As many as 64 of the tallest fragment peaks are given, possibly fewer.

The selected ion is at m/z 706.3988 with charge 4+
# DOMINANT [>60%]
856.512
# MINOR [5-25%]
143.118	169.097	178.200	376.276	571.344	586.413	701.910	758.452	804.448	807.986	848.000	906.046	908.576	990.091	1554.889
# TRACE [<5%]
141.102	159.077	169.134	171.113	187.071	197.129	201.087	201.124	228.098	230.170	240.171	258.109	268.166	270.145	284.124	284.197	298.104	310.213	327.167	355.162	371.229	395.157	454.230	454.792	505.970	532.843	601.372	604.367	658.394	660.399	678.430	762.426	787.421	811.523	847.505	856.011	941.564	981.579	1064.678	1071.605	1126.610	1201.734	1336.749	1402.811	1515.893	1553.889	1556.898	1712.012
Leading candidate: GLLSSAEGEPAVPVLSNHRPPQPLK[TMT6plex], secure
Elemental formula: C123[13C]4H209N34[15N]O37
Theoretical neutral mass: 2821.5653 Da
Precursor mass error: +0.3 ppm
Explained intensity: 87%
Bonds covered: 17 of 24
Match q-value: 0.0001
Source protein: Carbonic anhydrase 1 (Ca1, P13634)
Position in protein: 229-253
Organism: Mus musculus
Residues the ladder does not order: G1-L2, S5-E9, P21-Q22, P23-L24
Fragment ions:
  376.276 y1
  586.413 y3
  811.523 y5
  908.576 y6
  454.792 y6++
  1064.678 y7
  532.843 y7++
  1201.734 y8
  601.372 y8++
  658.394 y9++
  1402.811 y10
  701.910 y10++
  1515.893 y11
  758.452 y11++
  505.970 y11+++
  807.986 y12++
  1712.012 y13
  856.512 y13++
  571.344 y13+++
  906.046 y14++
  604.367 y14+++
  941.564 y15++
  990.091 y16++
  660.399 y16+++
  171.113 b2
  284.197 b3
  371.229 b4
  847.505 y13-H2O++
  848.000 y13-NH3++
  981.579 y16-NH3++
  143.118 a2
  141.102 internal PA-CO
  159.077 internal SA
  169.097 internal PA
  169.134 internal VP-CO
  187.071 internal EG
  197.129 internal VP
  201.087 internal AE
  201.124 internal LS
  258.109 internal AEG
  268.166 internal PAV
  284.124 internal GEP
  310.213 internal PVL
  355.162 internal GEPA
  230.170 intact tag

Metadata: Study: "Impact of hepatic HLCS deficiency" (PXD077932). Source organism: Mus musculus. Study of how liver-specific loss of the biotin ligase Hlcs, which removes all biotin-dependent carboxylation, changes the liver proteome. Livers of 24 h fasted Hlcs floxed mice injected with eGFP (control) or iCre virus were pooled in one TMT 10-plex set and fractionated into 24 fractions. Sample details: run type: fraction series; material: liver; genotype: Hlcs floxed; time: 24 h fasted; tmt mix: eGFP-injected control and iCre-injected Hlcs liver knockout; fraction: 2. Proteins were proteolysed with trypsin. Fragmentation: HCD; instrument: Orbitrap Fusion Lumos.